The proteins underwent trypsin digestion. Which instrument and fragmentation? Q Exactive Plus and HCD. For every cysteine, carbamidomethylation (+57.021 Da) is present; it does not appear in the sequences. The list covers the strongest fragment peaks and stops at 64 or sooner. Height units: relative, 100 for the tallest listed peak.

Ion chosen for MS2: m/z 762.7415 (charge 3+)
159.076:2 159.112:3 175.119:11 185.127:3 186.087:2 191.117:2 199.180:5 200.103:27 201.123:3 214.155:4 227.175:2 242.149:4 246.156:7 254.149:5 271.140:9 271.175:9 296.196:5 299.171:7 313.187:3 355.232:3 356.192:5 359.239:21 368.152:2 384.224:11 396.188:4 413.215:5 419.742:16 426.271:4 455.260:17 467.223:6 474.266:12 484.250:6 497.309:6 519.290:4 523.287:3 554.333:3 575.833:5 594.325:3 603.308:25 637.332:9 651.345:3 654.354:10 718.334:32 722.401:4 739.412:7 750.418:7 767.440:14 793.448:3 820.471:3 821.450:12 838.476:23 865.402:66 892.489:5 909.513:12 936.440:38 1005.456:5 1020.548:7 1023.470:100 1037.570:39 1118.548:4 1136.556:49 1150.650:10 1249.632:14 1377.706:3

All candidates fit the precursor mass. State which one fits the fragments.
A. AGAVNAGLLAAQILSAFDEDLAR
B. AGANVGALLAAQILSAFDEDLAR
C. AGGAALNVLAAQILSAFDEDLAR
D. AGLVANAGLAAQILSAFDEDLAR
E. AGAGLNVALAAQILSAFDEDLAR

The peptide is AGAVNAGLLAAQILSAFDEDLAR (A).

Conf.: 99%
Fragment annotation: 159.08 = internal SA; 175.12 = y1; 185.13 = internal LA; 186.09 = internal NA; 199.18 = internal LL-CO; 200.10 = b3; 201.12 = internal LS; 214.16 = internal QI-CO; 227.18 = internal LL; 242.15 = internal QI; 246.16 = y2; 271.14 = internal AAQ; 271.18 = a4; 299.17 = b4; 313.19 = internal AQI; 355.23 = internal QIL; 356.19 = internal AVNA; 359.24 = y3; 384.22 = internal LAAQ; 396.19 = b5-NH3; 413.22 = b5; 426.27 = internal AQIL; 467.22 = b6-NH3; 474.27 = y4; 484.25 = b6; 603.31 = y5; 637.33 = b8-NH3; 654.35 = b8; 718.33 = y6; 750.42 = b9-NH3; 767.44 = b9; 820.47 = b10-H2O; 821.45 = b10-NH3; 838.48 = b10; 865.40 = y7; 892.49 = b11-NH3; 909.51 = b11; 936.44 = y8; 1005.46 = y9-H2O; 1020.55 = b12-NH3; 1023.47 = y9; 1037.57 = b12; 1118.55 = y10-H2O; 1136.56 = y10; 1150.65 = b13; 1249.63 = y11; 1377.71 = y12